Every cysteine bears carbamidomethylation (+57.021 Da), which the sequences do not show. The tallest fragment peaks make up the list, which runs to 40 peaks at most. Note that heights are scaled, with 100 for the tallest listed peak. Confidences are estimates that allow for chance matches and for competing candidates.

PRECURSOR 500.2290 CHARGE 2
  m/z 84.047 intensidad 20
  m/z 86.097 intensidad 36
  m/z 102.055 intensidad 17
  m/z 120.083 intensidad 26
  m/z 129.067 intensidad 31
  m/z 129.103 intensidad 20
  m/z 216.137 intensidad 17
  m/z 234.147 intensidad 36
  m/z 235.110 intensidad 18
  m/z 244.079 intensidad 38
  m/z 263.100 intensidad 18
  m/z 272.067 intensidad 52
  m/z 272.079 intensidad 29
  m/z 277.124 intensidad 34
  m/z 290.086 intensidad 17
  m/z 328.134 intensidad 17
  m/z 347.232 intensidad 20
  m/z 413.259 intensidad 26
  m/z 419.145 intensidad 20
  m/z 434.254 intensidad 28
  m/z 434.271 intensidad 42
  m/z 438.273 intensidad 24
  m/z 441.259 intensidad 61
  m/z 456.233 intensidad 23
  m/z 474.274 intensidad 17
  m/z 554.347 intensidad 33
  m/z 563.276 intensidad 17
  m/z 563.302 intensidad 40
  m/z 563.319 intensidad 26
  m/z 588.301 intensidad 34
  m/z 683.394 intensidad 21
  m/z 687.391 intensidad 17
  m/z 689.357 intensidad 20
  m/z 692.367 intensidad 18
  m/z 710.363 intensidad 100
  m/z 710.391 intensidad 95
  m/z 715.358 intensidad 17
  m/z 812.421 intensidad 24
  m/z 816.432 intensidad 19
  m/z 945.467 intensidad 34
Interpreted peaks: y(2) +SK (234.147), y(3) +L (347.232), y(4) +S (434.254), y(5) +E (563.302), y(6) +F (710.363), b(2) +EC (290.086), y(1)-18 (129.103), y(2)-18 (216.137), y(6)-18 (692.367), b(2)-18 (272.067), b(3)-18 (419.145), a(1) (102.055), immonium L/I (86.097), immonium F (120.083)
Candidate: ECFESLSK (99%)
Mods: only the fixed ones
Molecular formula: C42H66N10O16S
Explained intensity: 37%
Backbone bonds with an ion: 5 of 7
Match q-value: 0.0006
Protein match: DNA mismatch repair protein Mlh1 (MLH1, P40692)
Position in protein: 671-678
Measured neutral mass: 998.443 Da
Residues the ladder does not order: E1-C2, S7-K8

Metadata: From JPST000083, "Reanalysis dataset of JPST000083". Sample source (organism): Homo sapiens. Recorded for this sample: strain: 414C2 induced pluripotent stem cell line; material: cells. Digestion of the proteins employed trypsin. Note that the instrument was TripleTOF 5600.